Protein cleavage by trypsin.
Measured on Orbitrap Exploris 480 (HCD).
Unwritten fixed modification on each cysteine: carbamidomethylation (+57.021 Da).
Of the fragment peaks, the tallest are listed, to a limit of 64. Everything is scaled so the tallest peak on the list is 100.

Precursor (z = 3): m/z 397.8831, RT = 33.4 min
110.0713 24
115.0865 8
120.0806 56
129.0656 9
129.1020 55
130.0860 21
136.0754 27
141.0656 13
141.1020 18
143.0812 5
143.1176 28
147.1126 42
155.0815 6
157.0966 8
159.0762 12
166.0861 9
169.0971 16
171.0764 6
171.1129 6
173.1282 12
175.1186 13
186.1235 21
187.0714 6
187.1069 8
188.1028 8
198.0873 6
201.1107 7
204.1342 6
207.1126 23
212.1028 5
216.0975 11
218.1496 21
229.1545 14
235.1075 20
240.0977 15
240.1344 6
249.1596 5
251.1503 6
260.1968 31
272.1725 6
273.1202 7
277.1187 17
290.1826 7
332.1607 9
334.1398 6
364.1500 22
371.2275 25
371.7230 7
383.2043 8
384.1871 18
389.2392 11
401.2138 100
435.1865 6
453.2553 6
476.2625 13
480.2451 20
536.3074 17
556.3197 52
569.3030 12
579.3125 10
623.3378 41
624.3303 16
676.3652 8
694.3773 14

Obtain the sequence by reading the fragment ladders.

Precursor at m/z 397.8831 and 3+, hence neutral mass 1190.627 Da.

y series, C-terminal end first, starting from the mass of water plus a proton (19.018):
y1 147.1126: +128.0948 = K
y2 260.1968: +113.0842 = L/I
y3 389.2392: +129.0424 = E
y4 536.3074: +147.0682 = F
y5 623.3378: +87.0304 = S
y6 694.3773: +71.0395 = A
Intact peptide (MH+) less the final y ion: 497.26 = a gap, left open

The b series goes from the N-terminus, and its starting value is a proton (1.007):
b? 401.2138: +400.2065 = a gap, left open
b? 569.3030: +168.0892 = tentatively A + P, order unknown

The complement of y 694.3773 lies 97.05 from b 401.2138: P

That gives [400.2065]PASFELK; these steps do not settle the rest. I and L are not distinguished.

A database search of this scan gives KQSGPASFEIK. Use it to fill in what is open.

The gap of 400.2065 is KQSG, calculated 400.207.
Calculated mass 1190.630 Da; observed 1190.627 Da.

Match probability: 0.99
Matched peaks: 401.2138 is b4; 120.0806 is b2-H2O^2; 129.1020 is y1-H2O; 147.1126 is y1; 623.3378 is y5; 260.1968 is y2; 371.2275 is y3-H2O; 364.1500 is int SFE; 130.0860 is y1-NH3; 384.1871 is b4-NH3; 536.3074 is y4; 694.3773 is y6; 569.3030 is b6; 389.2392 is y3; 383.2043 is b4-H2O; 676.3652 is y6-H2O; 201.1107 is b4^2; 273.1202 is int QSG; 240.1344 is b2-NH3; 435.1865 is int ASFE